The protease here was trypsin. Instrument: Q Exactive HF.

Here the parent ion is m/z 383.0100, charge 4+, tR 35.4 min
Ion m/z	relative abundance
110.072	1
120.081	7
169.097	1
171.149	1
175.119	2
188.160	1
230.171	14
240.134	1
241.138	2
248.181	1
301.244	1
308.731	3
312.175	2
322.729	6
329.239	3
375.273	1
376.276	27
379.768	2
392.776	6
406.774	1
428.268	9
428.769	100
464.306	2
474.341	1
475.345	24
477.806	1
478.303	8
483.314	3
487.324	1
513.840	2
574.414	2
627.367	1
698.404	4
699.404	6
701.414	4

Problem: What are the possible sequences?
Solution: (tmt)-GK(tmt)PDVVVK(tmt)
How sure: 90%

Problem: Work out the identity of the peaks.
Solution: 376.276 -> y1+; 475.345 -> y2+; 574.414 -> y3+; 322.729 -> b2++; 428.769 -> b4++; 478.303 -> b5++; 230.171 -> tag ion

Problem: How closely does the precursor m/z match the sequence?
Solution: Since the calculated m/z is 383.0062, the error works out to +9.9 ppm.

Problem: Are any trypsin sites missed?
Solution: None.

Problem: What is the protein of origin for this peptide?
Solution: Acetyl-CoA acetyltransferase, mitochondrial (Acat1, Q8QZT1), residues 241 to 248.

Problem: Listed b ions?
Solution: b2, b4 and b5.